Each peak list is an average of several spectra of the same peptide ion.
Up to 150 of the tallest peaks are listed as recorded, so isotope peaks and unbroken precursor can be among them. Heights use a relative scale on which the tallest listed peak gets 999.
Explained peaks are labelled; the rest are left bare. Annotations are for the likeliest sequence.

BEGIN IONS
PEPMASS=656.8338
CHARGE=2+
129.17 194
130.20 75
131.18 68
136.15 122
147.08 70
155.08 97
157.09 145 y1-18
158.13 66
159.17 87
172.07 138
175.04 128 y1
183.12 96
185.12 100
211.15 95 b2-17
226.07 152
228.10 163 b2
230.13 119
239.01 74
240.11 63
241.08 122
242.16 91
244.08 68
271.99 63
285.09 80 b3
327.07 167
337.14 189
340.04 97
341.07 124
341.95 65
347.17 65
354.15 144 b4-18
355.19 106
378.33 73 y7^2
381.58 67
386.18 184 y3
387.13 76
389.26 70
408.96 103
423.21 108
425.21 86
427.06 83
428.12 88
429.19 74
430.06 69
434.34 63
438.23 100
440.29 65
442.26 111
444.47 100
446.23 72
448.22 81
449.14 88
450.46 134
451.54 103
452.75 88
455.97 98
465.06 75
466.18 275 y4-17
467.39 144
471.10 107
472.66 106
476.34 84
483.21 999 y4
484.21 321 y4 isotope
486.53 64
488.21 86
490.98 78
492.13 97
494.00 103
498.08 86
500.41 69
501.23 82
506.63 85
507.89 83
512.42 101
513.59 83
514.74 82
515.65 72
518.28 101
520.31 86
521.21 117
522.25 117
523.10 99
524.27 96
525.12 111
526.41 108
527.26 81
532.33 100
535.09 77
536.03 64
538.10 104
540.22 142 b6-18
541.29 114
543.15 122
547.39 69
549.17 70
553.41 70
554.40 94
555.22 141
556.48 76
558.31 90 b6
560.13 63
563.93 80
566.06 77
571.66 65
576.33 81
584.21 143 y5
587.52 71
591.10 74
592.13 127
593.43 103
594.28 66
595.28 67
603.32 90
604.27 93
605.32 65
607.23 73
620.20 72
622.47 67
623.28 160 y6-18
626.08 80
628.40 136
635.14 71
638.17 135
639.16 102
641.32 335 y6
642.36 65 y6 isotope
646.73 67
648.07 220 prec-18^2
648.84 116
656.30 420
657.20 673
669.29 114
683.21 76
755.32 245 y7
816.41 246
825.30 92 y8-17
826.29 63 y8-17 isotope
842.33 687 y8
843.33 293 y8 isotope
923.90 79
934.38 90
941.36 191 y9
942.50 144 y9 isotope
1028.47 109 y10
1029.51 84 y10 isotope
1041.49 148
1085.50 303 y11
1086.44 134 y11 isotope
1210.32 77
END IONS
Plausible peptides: {"LNGSVSNGTPPNR": "99%"}
Mods: none | Chemical formula: C53H89N19O20 | Calculated monoisotopic mass: 1311.6531 Da | Bond coverage: 10 of 12 | Residues whose order the peaks leave open: L1-N2, P11-N12

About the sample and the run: Organism(s): Zea mays. The technique used to fragment the peptides was HCD. Fragments were measured at unit resolution, so match them within 0.5 m/z.